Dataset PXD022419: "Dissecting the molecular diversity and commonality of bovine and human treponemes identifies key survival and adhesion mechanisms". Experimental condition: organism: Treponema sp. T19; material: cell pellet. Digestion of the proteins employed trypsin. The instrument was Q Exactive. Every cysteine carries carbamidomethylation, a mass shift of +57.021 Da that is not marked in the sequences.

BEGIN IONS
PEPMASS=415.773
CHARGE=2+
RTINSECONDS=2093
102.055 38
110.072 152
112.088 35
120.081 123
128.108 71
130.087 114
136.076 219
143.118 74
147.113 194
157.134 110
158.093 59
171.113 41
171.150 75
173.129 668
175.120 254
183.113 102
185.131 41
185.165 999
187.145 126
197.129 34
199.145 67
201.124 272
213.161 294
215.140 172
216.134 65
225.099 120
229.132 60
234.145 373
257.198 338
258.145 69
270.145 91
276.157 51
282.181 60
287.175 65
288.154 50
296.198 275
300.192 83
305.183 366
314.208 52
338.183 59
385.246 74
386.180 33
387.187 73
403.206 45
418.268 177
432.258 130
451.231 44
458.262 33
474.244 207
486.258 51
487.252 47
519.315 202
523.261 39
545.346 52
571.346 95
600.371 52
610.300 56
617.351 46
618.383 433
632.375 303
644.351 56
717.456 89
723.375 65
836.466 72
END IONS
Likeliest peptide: IVVTLASK
Estimated confidence: secure
Alternative assignments: -
Mods: none; Intensity explained: 55%; Bonds covered: 7 of 7; Protein match: Solute-binding protein family 3/N-terminal domain-containing protein (HMPREF9195_01311, A0AA87TET7); Neutral mass: 829.531 Da; Order not shown by the fragments: none
Labelled peaks: {"a2": 185.165, "y6": 618.383, "y2": 234.145, "y3": 305.183, "b2": 213.161, "int(VTL-H2O)": 296.198, "y4-NH3^2+": 201.124, "y5": 519.315, "y1": 147.113, "y4": 418.268, "int(TL)": 215.140, "int(TL-CO)": 187.145, "y1-NH3": 130.087, "int(LA-CO)": 157.134, "y7": 717.456, "int(VVT)": 300.192, "int(VV-CO)": 171.150, "int(VTLA)": 385.246, "int(VV)": 199.145, "y3-H2O": 287.175, "y2-H2O": 216.134, "int(VVT-H2O)": 282.181, "int(VTL)": 314.208, "y6-H2O": 600.371, "y3-NH3": 288.154, "int(LA)": 185.131, "int(TL-H2O)": 197.129}